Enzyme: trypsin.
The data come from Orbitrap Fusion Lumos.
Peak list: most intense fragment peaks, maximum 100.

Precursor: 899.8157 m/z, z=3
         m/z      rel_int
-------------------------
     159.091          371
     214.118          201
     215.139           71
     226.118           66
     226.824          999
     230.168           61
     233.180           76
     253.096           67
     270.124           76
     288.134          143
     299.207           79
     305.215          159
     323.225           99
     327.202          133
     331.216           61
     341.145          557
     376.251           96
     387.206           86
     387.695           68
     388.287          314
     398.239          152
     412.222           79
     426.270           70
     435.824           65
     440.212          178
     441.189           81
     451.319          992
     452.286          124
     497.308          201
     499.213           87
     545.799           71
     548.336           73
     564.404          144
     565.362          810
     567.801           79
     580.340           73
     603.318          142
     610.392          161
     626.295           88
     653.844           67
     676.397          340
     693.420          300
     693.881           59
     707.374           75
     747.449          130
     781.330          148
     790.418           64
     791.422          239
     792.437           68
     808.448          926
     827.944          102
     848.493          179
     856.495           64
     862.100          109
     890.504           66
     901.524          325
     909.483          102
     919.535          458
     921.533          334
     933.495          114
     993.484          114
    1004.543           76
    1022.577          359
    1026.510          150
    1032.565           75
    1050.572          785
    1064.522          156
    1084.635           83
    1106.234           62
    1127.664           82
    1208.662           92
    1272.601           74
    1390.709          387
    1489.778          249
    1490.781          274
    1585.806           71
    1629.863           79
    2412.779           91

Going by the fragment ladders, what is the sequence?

For the precursor at m/z 899.8157 in charge state 3+, the neutral mass is 2696.425 Da.

Here is the y series, read from the C-terminus and starting from water plus a proton (19.018):
y1 451.319: +432.301 = K(+304.21)
y2 565.362: +114.043 = N
y3 693.420: +128.058 = Q
y4 808.448: +115.028 = D
y5 921.533: +113.085 = L/I
y6 1022.577: +101.044 = T
y7 1208.662: +186.085 = W
From the last y ion up to MH+: 1488.77 = an unread stretch

b fragments, read from the N-terminus, starting with one proton (1.007):
b 214.118: +213.111 = a gap that fits G + R, or N + V (order open)
b 327.202: +113.084 = L/I
b 398.239: +71.037 = A
b 497.308: +99.069 = V
b 610.392: +113.084 = L/I
b 747.449: +137.057 = H
b 848.493: +101.044 = T
b 919.535: +71.042 = A
b 1050.572: +131.037 = M
b 1390.709: +340.137 = an unread stretch
b 1489.778: +99.069 = V

Reading, N- to C-terminus: <213.111>LAVLHTAM<340.137>VWTLDQNK(tmtpro) (unresolved stretches are given as masses). Any L could be I.

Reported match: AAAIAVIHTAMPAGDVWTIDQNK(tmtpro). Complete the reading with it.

AAA accounts for the 213.111 gap (calc. 213.111).
PAGD accounts for the 340.137 gap (calc. 340.138).
Total: 2696.428 Da calculated, 2696.425 Da from the precursor.

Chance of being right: 99%
Peak assignments: 159.091 (immonium W) | 214.118 (b3) | 215.139 (int(TI)) | 226.118 (int(PAG)) | 270.124 (int(WT-H2O)) | 288.134 (int(WT)) | 299.207 (a4) | 305.215 (intact tag) | 327.202 (b4) | 341.145 (int(PAGD)) | 398.239 (b5) | 440.212 (int(PAGDV)) | 441.189 (int(HTAM)) | 451.319 (y1) | 497.308 (b6) | 548.336 (y2-NH3) | 565.362 (y2) | 610.392 (b7) | 626.295 (int(PAGDVW)) | 676.397 (y3-NH3) | 693.420 (y3) | 747.449 (b8) | 791.422 (y4-NH3) | 808.448 (y4) | 848.493 (b9) | 901.524 (b10-H2O) | 919.535 (b10) | 921.533 (y5) | 1022.577 (y6) | 1032.565 (b11-H2O) | 1050.572 (b11) | 1208.662 (y7) | 1390.709 (b15) | 1489.778 (b16) | 1490.781 (b16 isotope) | 1629.863 (y12-H2O)